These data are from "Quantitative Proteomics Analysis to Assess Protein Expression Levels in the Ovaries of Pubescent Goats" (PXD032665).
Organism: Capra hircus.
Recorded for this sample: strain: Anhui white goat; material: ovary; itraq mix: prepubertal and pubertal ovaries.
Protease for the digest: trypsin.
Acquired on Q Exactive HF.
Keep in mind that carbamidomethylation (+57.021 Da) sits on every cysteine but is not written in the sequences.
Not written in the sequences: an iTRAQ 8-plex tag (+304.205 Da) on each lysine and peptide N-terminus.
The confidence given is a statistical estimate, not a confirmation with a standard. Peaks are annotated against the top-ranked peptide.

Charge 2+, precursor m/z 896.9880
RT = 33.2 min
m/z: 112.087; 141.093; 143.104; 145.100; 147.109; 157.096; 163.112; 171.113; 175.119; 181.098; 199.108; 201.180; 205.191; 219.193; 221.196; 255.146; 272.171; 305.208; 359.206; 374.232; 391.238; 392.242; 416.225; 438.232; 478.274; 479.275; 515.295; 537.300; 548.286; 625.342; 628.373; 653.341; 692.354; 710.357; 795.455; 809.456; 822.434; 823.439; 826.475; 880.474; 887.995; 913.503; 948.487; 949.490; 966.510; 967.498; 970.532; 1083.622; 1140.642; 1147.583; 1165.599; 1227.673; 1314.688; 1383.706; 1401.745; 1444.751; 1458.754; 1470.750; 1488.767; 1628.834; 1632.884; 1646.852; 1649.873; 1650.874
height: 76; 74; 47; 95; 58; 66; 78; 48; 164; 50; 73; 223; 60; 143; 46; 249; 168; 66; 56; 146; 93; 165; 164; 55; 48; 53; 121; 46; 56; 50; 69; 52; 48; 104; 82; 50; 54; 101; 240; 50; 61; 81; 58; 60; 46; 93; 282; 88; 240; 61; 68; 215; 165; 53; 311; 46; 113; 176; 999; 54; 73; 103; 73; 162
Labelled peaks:
175.12 → y1
272.17 → y2
359.21 → y3
416.23 → y4
515.30 → y5
628.37 → y6
826.48 → y8
913.50 → y9
970.53 → y10
1083.62 → y11
1140.64 → y12
1227.67 → y13
1314.69 → y14
1401.75 → y15
392.24 → b1
479.28 → b2
653.34 → b4
710.36 → b5
823.44 → b6
880.47 → b7
967.50 → b8
1165.60 → b10
255.15 → y2-NH3
809.46 → y8-NH3
1383.71 → y15-H2O
692.35 → b5-H2O
949.49 → b8-H2O
1147.58 → b10-H2O
625.34 → a4
795.46 → a6
888.00 → precursor-H2O²⁺
157.10 → internal VG
171.11 → internal GL
181.10 → internal PT-H2O
199.11 → internal PT
112.09 → imm. R-NH3
Suggested sequence: SSSSGLGSPTIVGSPR (prob. 99%)
Modifications: only the fixed ones; Calculated mass: 1791.9633 Da; Mass error: -1.1 ppm; Bond coverage: 14 of 15; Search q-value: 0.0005; Precursor neutral mass: 1791.961 Da; Specificity: one end was not made by the enzyme; Order not fixed by the main ion series: P9-T10